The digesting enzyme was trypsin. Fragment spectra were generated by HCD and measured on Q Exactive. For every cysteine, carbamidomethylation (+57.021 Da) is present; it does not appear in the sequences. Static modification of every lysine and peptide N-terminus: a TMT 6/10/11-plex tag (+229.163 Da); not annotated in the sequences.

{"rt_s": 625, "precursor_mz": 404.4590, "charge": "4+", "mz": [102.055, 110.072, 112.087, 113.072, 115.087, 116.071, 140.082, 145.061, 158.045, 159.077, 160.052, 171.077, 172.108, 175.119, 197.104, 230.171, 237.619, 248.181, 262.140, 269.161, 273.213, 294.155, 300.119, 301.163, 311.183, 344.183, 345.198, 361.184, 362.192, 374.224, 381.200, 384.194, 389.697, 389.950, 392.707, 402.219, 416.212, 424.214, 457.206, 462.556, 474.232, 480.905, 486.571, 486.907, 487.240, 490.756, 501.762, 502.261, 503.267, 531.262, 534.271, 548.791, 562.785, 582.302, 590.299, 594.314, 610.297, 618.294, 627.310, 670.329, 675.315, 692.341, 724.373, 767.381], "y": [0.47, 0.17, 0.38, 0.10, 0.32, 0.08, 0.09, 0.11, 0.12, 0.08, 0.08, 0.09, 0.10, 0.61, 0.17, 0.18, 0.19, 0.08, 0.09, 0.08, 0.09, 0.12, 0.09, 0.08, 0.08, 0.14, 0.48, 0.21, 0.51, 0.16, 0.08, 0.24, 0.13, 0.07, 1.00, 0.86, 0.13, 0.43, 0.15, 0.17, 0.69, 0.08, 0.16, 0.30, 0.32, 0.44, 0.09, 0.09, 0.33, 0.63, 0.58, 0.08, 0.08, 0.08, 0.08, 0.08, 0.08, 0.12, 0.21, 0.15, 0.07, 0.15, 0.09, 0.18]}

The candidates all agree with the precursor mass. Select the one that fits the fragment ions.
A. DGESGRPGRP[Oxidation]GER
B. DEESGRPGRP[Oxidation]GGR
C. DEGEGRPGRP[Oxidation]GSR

Candidate A: DGESGRPGRP[Oxidation]GER. Matched b and y ions stand at 17 for A, 7 for B and 8 for C.

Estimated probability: 90%
Annotation:
102.055 → imm. E
112.087 → imm. R-NH3
145.061 → internal SG
171.077 → internal P[Oxidation]G
175.119 → y1
230.171 → tag ion
237.619 → y4 2+
262.140 → y7 3+
300.119 → internal P[Oxidation]GE
301.163 → internal SGR
311.183 → internal GRP
344.183 → y6 2+
345.198 → b1
361.184 → y3
362.192 → y10 3+
374.224 → a2
381.200 → b9 3+
384.194 → y7-NH3 2+
392.707 → y7 2+
402.219 → b2
416.212 → b6 2+
424.214 → y12 3+
457.206 → y4-NH3
474.232 → y4
480.905 → b12 3+
490.756 → y9-NH3 2+
503.267 → a3
531.262 → b3
534.271 → y10-NH3 2+
562.785 → b9-NH3 2+
590.299 → a4
610.297 → internal PGRP[Oxidation]GE
618.294 → b4
670.329 → y6-NH3
675.315 → b5
767.381 → y7-NH3